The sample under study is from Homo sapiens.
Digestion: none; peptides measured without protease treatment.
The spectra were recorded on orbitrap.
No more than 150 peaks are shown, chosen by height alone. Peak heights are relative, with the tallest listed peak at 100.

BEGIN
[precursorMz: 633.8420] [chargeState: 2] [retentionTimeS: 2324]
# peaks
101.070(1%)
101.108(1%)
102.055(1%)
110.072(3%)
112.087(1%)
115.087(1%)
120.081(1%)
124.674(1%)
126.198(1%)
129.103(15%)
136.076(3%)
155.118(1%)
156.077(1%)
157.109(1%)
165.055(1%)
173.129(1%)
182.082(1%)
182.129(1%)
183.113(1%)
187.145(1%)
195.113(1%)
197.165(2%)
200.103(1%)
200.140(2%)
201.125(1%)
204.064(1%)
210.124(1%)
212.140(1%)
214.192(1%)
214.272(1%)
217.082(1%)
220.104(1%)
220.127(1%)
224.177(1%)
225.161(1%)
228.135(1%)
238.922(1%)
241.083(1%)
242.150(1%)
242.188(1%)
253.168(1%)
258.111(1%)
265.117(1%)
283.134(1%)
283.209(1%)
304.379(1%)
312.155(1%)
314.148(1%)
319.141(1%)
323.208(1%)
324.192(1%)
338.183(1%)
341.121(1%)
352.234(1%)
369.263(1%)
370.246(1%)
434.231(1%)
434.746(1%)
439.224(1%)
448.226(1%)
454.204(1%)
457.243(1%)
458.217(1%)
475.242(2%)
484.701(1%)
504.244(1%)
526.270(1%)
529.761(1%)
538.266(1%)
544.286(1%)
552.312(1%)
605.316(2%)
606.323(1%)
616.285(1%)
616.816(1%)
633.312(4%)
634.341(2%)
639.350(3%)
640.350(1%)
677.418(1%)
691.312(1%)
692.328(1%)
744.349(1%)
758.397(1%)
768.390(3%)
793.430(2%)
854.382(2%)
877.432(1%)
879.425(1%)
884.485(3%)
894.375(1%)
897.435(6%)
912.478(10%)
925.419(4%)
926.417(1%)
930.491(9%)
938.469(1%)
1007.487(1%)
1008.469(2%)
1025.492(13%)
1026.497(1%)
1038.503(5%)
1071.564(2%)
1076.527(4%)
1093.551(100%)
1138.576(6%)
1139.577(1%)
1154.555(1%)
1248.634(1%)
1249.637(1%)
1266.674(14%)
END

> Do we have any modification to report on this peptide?
Modifications to report: none.

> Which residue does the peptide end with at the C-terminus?
The residue is tyrosine (Y).

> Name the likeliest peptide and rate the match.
{"KIQEESLRTY": "secure, 99%"}

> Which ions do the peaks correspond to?
1266.674  p
1025.492  y8
1138.576  y9
897.435  y7
768.390  y6
136.076  immonium Y
639.350  y5
1008.469  y8-NH3
182.082  y1
1007.487  y8-H2O
101.108  a1
242.188  b2
552.312  y4
101.070  immonium Q
102.055  immonium E
1139.577  y9 isotope
504.244  y8-H2O++
352.234  b3-H2O
224.177  b2-H2O
879.425  y7-H2O
370.246  b3
112.087  immonium R-NH3
640.350  y5 isotope
283.134  y2
214.192  a2
1026.497  y8 isotope
225.161  b2-NH3
265.117  y2-H2O

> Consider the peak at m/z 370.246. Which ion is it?
m/z 370.246 corresponds to b3, i.e. the first 3 residues (KIQ), charge 1+.

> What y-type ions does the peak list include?
y1, y2, y4, y5, y6, y7, y8 and y9.